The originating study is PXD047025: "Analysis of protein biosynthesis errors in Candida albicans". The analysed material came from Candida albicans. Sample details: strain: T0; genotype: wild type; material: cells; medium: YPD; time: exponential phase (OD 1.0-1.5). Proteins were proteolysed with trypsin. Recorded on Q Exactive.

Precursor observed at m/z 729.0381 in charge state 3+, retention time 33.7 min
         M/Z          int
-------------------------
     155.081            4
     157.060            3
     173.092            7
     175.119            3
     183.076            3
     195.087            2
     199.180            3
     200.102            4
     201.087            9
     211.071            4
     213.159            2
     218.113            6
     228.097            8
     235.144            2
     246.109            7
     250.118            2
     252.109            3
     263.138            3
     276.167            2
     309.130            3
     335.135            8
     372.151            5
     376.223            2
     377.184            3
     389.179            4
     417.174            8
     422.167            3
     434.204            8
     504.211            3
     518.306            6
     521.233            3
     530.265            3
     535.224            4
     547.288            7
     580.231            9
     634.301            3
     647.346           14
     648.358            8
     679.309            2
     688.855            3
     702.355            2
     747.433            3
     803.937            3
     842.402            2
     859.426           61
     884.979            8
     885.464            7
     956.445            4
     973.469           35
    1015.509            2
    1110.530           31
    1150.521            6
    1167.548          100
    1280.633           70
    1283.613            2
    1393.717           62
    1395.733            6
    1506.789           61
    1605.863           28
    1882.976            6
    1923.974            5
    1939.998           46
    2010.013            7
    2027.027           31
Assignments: y1 +R at 175.119 | y2 +T at 276.167 | y4 +NK at 518.306 | y5 +E at 647.346 | y7 +PD at 859.426 | y8 +N at 973.469 | y9 +H at 1110.530 | y10 +G at 1167.548 | y11 +I at 1280.633 | y12 +I at 1393.717 | y13 +I at 1506.789 | y14 +V at 1605.863 | y16 +NY at 1882.976 | y17 +G at 1939.998 | y18 +S at 2027.027 | b2 +(+57.02)-TS at 246.109 | b4 +GN at 417.174 | b5 +Y at 580.231 | b6 +V at 679.309 | y7-NH3 at 842.402 | y8-NH3 at 956.445 | y10-NH3 at 1150.521 | y12-NH3++ at 688.855 | y18-NH3 at 2010.013 | b2-H2O at 228.097 | a2 at 218.113 | a4 at 389.179 | int. GH at 195.087 | int. VI at 213.159 | int. YV-CO at 235.144 | int. HN at 252.109 | int. YV at 263.138 | int. GHN at 309.130 | int. GNY at 335.135 | int. YVI at 376.223 | int. NYV at 377.184 | int. SGNY at 422.167 | int. GNYV at 434.204
What it could be:
1) (+57.02)-TSGNYVIIIGHNPDENKTR [likely, 80%]
Neutral mass: 2184.092 Da